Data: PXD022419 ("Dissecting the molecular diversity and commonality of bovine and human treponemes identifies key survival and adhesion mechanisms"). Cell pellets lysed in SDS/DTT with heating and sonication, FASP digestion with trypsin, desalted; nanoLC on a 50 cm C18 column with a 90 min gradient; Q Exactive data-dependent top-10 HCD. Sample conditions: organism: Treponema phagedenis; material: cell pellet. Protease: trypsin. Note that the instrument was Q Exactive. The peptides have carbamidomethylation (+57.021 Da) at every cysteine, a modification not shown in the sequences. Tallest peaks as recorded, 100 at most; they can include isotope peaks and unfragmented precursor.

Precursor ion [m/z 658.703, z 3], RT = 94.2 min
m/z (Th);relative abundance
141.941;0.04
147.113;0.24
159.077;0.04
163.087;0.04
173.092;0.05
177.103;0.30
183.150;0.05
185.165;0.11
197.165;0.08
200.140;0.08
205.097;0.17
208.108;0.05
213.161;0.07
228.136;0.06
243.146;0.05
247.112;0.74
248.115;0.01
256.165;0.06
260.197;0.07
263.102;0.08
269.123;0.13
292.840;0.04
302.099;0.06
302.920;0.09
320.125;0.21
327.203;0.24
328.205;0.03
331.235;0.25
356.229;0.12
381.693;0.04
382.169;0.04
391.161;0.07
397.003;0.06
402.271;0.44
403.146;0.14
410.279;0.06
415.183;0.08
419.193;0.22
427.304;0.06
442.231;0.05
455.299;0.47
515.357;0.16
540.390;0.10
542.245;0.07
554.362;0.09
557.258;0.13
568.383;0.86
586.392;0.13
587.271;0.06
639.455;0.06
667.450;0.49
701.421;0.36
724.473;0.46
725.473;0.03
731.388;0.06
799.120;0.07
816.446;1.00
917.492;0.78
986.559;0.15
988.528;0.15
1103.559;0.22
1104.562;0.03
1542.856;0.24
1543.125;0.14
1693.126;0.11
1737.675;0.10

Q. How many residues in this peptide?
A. Length: 19 residues.

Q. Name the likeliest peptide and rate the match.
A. KNIVIVGFDATDDAIAAIK, probability 0.99

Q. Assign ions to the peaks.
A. 147.11 y1; 260.20 y2; 331.24 y3; 402.27 y4; 515.36 y5; 586.39 y6; 701.42 y7; 816.45 y8; 917.49 y9; 988.53 y10; 1103.56 y11; 243.15 b2; 356.23 b3; 455.30 b4; 568.38 b5; 667.45 b6; 724.47 b7; 986.56 b9; 427.30 a4; 540.39 a5; 639.46 a6; 173.09 internal AT; 177.10 internal GF-CO; 185.17 internal IV-CO; 200.14 internal NI-CO; 205.10 internal GF; 213.16 internal IV; 228.14 internal NI; 256.17 internal AIA; 263.10 internal FD; 302.10 internal DDA; 320.13 internal GFD; 327.20 internal NIV; 391.16 internal GFDA; 403.15 internal DATD; 415.18 internal DDAI; 419.19 internal VGFD; 328.21 internal NIV M+1; 725.47 b7 M+1; 1104.56 y11 M+1

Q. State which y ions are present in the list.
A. y1, y2, y3, y4, y5, y6, y7, y8, y9, y10 and y11.

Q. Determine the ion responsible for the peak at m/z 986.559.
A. The m/z 986.559 peak is b9, meaning the first 9 residues (KNIVIVGFD), charge 1+.

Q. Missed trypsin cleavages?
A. After K1; 1 in total.